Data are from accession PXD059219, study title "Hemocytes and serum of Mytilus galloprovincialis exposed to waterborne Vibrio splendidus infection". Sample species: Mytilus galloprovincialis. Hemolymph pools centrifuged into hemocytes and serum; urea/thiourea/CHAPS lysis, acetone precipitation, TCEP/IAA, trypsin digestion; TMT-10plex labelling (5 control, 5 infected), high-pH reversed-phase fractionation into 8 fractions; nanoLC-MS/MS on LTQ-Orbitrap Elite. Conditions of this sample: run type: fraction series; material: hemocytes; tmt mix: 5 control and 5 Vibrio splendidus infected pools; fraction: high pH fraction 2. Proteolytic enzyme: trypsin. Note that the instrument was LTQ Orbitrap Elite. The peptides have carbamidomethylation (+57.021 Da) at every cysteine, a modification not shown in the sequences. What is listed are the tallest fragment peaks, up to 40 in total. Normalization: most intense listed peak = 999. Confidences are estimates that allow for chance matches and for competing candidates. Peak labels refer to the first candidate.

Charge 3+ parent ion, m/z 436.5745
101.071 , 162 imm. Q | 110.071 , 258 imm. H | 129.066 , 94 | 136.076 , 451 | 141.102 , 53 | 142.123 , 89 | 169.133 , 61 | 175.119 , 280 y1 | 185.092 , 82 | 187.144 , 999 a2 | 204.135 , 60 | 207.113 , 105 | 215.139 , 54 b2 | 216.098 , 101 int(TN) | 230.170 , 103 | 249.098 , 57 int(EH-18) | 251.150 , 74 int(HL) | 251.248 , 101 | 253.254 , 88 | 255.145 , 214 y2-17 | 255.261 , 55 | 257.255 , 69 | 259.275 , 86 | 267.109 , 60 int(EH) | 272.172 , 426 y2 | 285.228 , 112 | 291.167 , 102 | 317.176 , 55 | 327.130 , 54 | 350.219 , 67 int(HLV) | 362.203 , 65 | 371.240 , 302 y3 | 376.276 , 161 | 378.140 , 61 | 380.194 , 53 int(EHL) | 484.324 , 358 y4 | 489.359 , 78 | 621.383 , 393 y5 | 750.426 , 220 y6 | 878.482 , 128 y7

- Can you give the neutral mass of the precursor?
  It comes to 1306.702 Da, via (m/z − 1.00728) × 3.

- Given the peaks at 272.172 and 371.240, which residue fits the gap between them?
  Difference 99.068, in line with valine (V) (residue mass 99.068).

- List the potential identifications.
  TLTNQEHLVPR [0.99]

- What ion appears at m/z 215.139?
  The peak at m/z 215.139 belongs to b2, i.e. the first 2 residues (TL), charge 1+.

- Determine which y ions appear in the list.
  y1, y2, y3, y4, y5, y6 and y7.